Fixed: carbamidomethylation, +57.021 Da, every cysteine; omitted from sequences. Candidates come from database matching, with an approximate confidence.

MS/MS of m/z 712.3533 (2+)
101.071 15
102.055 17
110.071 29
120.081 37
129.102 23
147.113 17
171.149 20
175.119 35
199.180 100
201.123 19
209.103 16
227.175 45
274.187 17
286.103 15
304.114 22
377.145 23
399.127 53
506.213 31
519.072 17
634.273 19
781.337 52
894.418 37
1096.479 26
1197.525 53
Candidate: ILTSDIFQGCNR [very high]
Modifications: only the fixed ones
Matched intensity: 66%
Cleavages seen: 7 of 11
Protein match: von Willebrand factor (Vwf, F1M957)
Location: 1062-1073
Organism: Rattus norvegicus
Residues whose order the peaks leave open: S4-D5, G9-N11
Fragment assignments:
ion	m/z
y1 +R	175.119
y4 +GCN	506.213
y5 +Q	634.273
y6 +F	781.337
y7 +I	894.418
y9 +SD	1096.479
y10 +T	1197.525
b2 +IL	227.175
a2	199.180
int(TSD-H2O)	286.103
int(TSD)	304.114
imm(Q)	101.071
imm(F)	120.081

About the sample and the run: Organism of origin: Rattus norvegicus. The sample: method: nanoLC-MS/MS, data-dependent acquisition, label-free. The digestion used trypsin.